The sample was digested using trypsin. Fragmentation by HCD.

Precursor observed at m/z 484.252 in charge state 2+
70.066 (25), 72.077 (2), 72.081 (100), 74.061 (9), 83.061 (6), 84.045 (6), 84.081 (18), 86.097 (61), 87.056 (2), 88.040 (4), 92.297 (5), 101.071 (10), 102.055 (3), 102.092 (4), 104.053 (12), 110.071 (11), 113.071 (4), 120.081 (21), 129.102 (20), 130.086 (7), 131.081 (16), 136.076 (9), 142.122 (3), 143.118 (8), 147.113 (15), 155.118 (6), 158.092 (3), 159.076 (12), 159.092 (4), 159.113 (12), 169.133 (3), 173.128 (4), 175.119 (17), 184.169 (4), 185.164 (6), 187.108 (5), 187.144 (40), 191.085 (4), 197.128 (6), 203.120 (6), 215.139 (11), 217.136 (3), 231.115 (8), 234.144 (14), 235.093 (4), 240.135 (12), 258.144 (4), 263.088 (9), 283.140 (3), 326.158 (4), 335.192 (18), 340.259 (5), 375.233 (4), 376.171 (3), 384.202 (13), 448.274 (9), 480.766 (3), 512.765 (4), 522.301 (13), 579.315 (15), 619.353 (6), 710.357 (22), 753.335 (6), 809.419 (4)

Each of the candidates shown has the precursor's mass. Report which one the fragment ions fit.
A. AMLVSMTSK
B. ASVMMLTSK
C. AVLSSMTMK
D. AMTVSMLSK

The answer is ASVMMLTSK, option B.

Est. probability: 0.99
Annotation: 72.081 imm(V) | 86.097 imm(L/I) | 187.144 internal-LT-28 | 710.357 y(6) | 129.102 y(1)-18 | 335.192 y(3) | 84.081 imm(K-17) | 131.081 a(2) | 147.113 y(1) | 579.315 y(5) | 234.144 y(2) | 159.076 b(2) | 104.053 imm(M) | 159.113 internal-SV-28 | 240.135 b(3)-18 | 215.139 internal-LT | 74.061 imm(T) | 448.274 y(4) | 263.088 internal-MM | 231.115 internal-VM | 130.086 y(1)-17 | 197.128 internal-LT-18 | 203.120 internal-VM-28 | 187.108 internal-SV | 809.419 y(7) | 235.093 internal-MM-28 | 258.144 b(3) | 376.171 internal-MML